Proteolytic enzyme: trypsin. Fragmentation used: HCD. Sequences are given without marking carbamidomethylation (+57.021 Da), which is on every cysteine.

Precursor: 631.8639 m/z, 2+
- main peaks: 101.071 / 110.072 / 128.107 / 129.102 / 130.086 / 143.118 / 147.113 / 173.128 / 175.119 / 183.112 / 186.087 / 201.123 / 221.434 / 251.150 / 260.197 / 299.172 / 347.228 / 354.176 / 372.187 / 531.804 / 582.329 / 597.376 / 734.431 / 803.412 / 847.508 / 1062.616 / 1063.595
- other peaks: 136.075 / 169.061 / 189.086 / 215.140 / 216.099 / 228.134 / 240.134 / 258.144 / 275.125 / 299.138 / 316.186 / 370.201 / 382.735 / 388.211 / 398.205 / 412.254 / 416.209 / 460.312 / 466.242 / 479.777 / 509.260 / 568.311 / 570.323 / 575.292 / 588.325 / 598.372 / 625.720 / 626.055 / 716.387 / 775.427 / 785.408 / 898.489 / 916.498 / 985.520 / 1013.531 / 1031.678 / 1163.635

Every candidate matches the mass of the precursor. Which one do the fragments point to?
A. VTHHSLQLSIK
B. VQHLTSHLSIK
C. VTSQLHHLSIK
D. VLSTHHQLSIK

Answer: C
Ion matches (b and y): 11 for A, 10 for B, 14 for C and 8 for D.

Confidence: very high, 99%
Fragment matches:
m/z 101.071: Q immonium
m/z 110.072: H immonium
m/z 129.102: y1-H2O
m/z 130.086: y1-NH3
m/z 147.113: y1
m/z 173.128: a2
m/z 183.112: b2-H2O
m/z 189.086: internal TS
m/z 201.123: b2
m/z 216.099: internal SQ
m/z 251.150: internal LH
m/z 260.197: y2
m/z 275.125: internal HH
m/z 347.228: y3
m/z 388.211: internal LHH
m/z 398.205: b4-H2O
m/z 416.209: b4
m/z 460.312: y4
m/z 466.242: internal SQLH
m/z 479.777: y8-NH3++
m/z 531.804: y9++
m/z 582.329: y10++
m/z 597.376: y5
m/z 734.431: y6
m/z 785.408: b7-H2O
m/z 803.412: b7
m/z 847.508: y7
m/z 898.489: b8-H2O
m/z 916.498: b8
m/z 985.520: b9-H2O
m/z 1062.616: y9